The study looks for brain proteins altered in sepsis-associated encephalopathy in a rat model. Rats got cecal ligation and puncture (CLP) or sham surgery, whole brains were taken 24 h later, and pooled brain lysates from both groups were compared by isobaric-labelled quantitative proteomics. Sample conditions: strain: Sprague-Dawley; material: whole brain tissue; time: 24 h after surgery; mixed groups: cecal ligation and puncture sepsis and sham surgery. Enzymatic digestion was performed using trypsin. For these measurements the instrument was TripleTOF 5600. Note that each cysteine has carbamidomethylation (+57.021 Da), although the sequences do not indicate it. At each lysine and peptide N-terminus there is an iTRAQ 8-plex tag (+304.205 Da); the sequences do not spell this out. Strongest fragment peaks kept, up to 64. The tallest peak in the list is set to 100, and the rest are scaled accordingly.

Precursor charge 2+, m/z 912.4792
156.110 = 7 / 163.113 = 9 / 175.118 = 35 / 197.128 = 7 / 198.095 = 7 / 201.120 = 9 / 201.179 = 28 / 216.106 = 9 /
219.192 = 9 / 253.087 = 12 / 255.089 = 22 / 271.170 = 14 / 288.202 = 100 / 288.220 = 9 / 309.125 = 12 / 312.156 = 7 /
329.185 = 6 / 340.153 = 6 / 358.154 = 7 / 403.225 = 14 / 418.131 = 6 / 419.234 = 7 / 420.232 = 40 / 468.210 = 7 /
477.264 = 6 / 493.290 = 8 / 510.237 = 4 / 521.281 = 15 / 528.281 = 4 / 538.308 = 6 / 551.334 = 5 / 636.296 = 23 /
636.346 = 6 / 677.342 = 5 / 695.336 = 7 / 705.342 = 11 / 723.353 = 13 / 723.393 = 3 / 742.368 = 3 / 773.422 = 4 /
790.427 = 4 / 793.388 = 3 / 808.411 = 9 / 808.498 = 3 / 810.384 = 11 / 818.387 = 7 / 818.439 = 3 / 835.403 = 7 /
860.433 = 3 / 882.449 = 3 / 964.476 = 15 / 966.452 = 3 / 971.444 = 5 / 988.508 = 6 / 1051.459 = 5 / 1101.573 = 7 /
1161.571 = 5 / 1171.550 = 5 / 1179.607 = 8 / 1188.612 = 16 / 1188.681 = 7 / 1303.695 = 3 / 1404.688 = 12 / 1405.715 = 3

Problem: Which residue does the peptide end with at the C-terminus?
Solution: Arginine, written R.

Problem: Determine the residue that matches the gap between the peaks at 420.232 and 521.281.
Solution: The separation is 101.049, consistent with threonine (T) at residue mass 101.048.

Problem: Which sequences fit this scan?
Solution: DTDSLQSQIEDIR
Confidence: 0.99
Also possible: nothing close

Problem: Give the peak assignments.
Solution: 175.118 is y1 | 201.120 is int(SL) | 271.170 is y2-NH3 | 288.202 is y2 | 403.225 is y3 | 420.232 is b1 | 493.290 is a2 | 521.281 is b2 | 705.342 is b4-H2O | 723.353 is b4 | 773.422 is y6 | 860.433 is y7 | 964.476 is b6 | 988.508 is y8 | 1101.573 is y9 | 1161.571 is b8-H2O | 1188.612 is y10 | 1404.688 is y12

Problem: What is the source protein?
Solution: Microtubule-actin cross-linking factor 1 (Macf1, D3ZHV2), residues 3089 to 3101.

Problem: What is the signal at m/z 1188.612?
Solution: Ion: y10. m/z: 1188.612. Corresponds to the last 10 residues (SLQSQIEDIR), charge 1+.

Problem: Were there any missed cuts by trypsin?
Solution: The peptide contains none.